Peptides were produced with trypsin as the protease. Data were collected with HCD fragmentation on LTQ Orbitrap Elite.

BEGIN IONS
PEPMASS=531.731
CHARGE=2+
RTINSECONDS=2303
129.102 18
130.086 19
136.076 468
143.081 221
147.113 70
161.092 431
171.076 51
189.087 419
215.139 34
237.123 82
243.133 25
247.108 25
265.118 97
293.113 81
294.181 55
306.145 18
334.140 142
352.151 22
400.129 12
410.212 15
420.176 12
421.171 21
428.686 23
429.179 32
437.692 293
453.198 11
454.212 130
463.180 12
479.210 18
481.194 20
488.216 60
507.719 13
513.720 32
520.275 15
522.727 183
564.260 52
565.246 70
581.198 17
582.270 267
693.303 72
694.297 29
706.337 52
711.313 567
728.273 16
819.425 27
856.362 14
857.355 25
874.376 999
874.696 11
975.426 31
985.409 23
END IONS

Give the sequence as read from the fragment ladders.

The precursor sits at m/z 531.731 with charge 2+, so the neutral mass is 1061.447 Da.

Reading from the C-terminal end, the y series starts at water plus a proton (19.018):
y1 147.113: +128.095 = K
y2 294.181: +147.068 = F
y3 454.212: +160.031 = C(+57.02)
y4 582.270: +128.058 = Q
y5 711.313: +129.043 = E
y6 874.376: +163.063 = Y
y7 975.426: +101.050 = T
Last y ion to MH+: 87.03 = S

Starting from a proton (1.007), the b series reads from the N-terminus:
b2 189.087: +188.080 = a gap (could be G + M, or S + T, in either order)
b3 352.151: +163.064 = Y
b4 481.194: +129.043 = E

Spectrum assigned to STYEQC[Carbamidomethyl]FK (calc. 1061.449 Da).

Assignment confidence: 99%
Matched peaks: 874.38 = y6, 711.31 = y5, 136.08 = Y immonium, 161.09 = a2, 189.09 = b2, 437.69 = y6(2+), 582.27 = y4, 522.73 = precursor-H2O(2+), 334.14 = b3-H2O, 454.21 = y3, 265.12 = internal-TY, 237.12 = internal-TY-CO, 293.11 = internal-YE, 693.30 = y5-H2O, 147.11 = y1, 565.25 = y4-NH3, 488.22 = y7(2+), 294.18 = y2, 564.26 = y4-H2O, 171.08 = b2-H2O, 429.18 = y6-NH3(2+), 975.43 = y7, 247.11 = internal-TY-H2O, 857.36 = y6-NH3, 428.69 = y6-H2O(2+), 352.15 = b3, 421.17 = internal-YEQ, 481.19 = b4, 130.09 = y1-NH3, 479.21 = y7-H2O(2+), 129.10 = y1-H2O, 856.36 = y6-H2O, 463.18 = b4-H2O, 453.20 = a4